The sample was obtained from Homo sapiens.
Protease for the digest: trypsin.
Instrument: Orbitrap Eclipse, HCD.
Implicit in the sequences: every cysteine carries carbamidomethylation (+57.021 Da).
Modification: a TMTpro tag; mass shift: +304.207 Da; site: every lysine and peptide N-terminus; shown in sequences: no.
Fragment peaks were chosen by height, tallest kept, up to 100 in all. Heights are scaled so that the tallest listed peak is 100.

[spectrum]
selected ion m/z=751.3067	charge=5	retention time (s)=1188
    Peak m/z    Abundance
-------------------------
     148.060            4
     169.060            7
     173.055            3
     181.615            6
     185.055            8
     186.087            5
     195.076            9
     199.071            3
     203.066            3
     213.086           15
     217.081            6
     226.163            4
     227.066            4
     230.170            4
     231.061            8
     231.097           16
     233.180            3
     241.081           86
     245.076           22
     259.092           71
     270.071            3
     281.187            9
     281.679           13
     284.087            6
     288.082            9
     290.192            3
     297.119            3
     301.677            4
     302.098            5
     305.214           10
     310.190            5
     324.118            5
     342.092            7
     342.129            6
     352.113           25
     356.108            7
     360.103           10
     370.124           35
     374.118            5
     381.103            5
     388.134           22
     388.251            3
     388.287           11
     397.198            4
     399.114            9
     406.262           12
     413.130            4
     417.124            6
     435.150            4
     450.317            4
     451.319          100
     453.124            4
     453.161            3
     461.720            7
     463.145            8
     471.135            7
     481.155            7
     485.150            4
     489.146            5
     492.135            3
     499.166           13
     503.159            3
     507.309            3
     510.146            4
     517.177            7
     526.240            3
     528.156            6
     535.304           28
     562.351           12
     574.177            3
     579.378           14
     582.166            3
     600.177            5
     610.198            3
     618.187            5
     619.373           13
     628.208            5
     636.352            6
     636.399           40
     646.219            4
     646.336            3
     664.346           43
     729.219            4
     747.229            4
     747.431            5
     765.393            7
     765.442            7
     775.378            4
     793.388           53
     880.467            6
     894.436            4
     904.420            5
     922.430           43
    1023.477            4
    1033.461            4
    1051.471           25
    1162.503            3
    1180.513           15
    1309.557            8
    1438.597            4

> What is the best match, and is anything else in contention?
TEEEEEEEEEEEEDDEEEEGDDEGQK [0.99]

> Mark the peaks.
y1 at 451.32; y1++ at 226.16; y2 at 579.38; y2++ at 290.19; y3 at 636.40; y4 at 765.44; y5 at 880.47; b1 at 406.26; b2 at 535.30; b3 at 664.35; b4 at 793.39; b5 at 922.43; b6 at 1051.47; b7 at 1180.51; b8 at 1309.56; b9 at 1438.60; y2-NH3 at 562.35; y2-NH3++ at 281.68; y3-NH3 at 619.37; y3-NH3++ at 310.19; y4-H2O at 747.43; b3-H2O at 646.34; b4-H2O at 775.38; b5-H2O at 904.42; b6-H2O at 1033.46; b7-H2O at 1162.50; a2 at 507.31; a3 at 636.35; a4 at 765.39; a5 at 894.44; a6 at 1023.48; int(GD) at 173.06; int(GQ) at 186.09; int(DD-CO) at 203.07; int(ED-CO) at 217.08; int(ED-H2O) at 227.07; int(DD) at 231.06; int(EE-CO) at 231.10; int(EE-H2O) at 241.08; int(ED) at 245.08; int(EE) at 259.09; int(EGD-H2O) at 284.09; int(GDD) at 288.08; int(EGD) at 302.10; int(EDD-H2O) at 342.09; int(EED-H2O) at 356.11; int(EDD) at 360.10; int(EEE-H2O) at 370.12; int(EED) at 374.12; int(EEE) at 388.13; int(EGDD) at 417.12; int(EEDD) at 489.15; int(EEED) at 503.16; int(EEEE) at 517.18; intact tag at 305.21

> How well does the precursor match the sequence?
Taking 751.3074 as the calculated m/z, the error equals -1.0 ppm.

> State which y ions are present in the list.
y1, y2, y3, y4 and y5.